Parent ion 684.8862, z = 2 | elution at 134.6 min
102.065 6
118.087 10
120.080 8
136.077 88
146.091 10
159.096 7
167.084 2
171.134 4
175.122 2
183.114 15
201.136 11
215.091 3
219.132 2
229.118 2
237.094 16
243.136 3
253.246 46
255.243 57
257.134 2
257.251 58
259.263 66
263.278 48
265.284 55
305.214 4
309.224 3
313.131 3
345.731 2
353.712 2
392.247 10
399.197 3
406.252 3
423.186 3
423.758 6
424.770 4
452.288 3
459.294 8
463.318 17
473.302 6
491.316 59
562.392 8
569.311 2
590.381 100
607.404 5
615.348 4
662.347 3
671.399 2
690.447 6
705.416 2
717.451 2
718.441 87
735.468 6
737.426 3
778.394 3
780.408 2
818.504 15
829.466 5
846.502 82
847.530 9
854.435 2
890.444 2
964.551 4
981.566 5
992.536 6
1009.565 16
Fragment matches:
118.087  y_1
392.247  b_1
491.316  b_2
590.381  b_3
718.441  b_4
846.502  b_5
1009.565  b_6
229.118  y_2-H2O
473.302  b_2-H2O
992.536  b_6-NH3
463.318  a_2
562.392  a_3
690.447  a_4
818.504  a_5
981.566  a_6
243.136  internal LE
136.077  imm. Y
305.214  cleaved tag
Putative peptide: (tmtpro)-SVVQQYLEV
Confidence: confident, 99%
Precursor mass error: -3.1 ppm | Share of listed intensity explained: 51% | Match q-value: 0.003 | Peptide ends: one end was not made by the enzyme | Residues the ladder does not order: L7-E8

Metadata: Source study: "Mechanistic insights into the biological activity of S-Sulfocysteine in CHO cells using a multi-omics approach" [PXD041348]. The biological material was derived from Cricetulus griseus. Experimental condition: run type: fraction series; strain: CHO-K1 GS; material: cells; extract: tryptic peptides, high pH reversed-phase fraction; fraction: fraction 2. The proteins had been digested by trypsin. What were the spectra measured on? timsTOF Pro.